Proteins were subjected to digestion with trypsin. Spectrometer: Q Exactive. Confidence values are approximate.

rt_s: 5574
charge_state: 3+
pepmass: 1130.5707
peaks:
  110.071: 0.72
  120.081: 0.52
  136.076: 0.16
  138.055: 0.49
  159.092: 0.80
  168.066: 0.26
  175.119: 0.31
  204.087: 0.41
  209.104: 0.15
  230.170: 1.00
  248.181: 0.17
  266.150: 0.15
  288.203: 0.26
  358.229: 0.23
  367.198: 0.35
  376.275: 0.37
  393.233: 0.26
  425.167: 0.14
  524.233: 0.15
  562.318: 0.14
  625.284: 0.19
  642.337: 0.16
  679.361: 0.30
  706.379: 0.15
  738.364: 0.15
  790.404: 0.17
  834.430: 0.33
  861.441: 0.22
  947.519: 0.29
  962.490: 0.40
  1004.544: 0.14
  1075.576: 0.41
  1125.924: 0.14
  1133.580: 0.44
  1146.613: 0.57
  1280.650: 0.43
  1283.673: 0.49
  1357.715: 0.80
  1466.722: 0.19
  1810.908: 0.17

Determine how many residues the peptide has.
A total of 29 residues.

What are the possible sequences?
(tmt)-QGFGSQLGEFWLGNENIHALTAQGTSELR
Probability: 99%

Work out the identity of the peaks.
110.071  imm. H
120.081  imm. F
159.092  imm. W
175.119  y1
209.104  internal HA
230.170  cleaved tag
288.203  y2
358.229  b1
562.318  b3
642.337  y12²⁺
706.379  b5
790.404  y7
834.430  b6
861.441  y8
947.519  b7
962.490  y9
1004.544  b8
1075.576  y10
1133.580  b9
1146.613  y11
1280.650  b10
1283.673  y12
1466.722  b11
1810.908  y17

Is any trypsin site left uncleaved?
It has none.

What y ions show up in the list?
y1, y2, y7, y8, y9, y10, y11, y12 and y17.